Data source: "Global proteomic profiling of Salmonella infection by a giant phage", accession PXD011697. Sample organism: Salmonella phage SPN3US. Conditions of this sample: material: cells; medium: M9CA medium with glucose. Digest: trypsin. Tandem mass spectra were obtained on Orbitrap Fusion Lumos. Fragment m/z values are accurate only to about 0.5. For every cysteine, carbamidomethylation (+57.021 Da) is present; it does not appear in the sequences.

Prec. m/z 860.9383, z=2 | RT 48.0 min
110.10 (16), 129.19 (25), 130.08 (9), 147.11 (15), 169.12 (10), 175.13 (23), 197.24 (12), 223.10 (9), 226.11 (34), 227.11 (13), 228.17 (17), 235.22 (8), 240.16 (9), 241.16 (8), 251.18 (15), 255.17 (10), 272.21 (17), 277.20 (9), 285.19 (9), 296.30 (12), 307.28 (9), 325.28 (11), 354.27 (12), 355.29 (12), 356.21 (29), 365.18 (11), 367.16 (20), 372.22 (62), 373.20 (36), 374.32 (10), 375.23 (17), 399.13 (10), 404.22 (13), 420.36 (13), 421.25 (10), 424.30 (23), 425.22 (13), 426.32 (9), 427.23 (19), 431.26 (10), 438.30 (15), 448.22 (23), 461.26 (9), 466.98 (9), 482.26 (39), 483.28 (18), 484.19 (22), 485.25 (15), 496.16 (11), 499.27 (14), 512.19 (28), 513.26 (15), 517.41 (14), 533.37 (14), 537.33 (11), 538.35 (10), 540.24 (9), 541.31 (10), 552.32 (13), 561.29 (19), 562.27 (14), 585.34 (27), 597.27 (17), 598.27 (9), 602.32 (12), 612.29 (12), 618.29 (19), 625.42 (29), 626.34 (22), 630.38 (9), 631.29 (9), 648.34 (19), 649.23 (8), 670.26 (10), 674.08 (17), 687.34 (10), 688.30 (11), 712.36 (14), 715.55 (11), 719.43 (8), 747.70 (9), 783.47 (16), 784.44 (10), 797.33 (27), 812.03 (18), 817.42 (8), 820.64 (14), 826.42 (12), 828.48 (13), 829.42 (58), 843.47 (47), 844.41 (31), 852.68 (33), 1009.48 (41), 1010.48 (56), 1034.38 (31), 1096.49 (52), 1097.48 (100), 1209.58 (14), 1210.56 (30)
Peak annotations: 110.10 imm H, 175.13 y1, 228.17 b2, 272.21 y2, 375.23 b3, 482.26 y4, 484.19 a4, 512.19 b4, 597.27 a5, 625.42 b5, 712.36 b6, 783.47 y7, 784.44 y7 isotope, 1009.48 y9, 1096.49 y10, 1209.58 y11
First choice: LNM[+15.9949]HISPETAEPIPR
Probability correct: 0.99
Formula: C74H121N21O24S; Theoretical neutral mass: 1719.8614 Da; Intensity explained: 20%; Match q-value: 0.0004; Order not shown by the fragments: L1-N2, P7-E8, T9-E11, P12-I13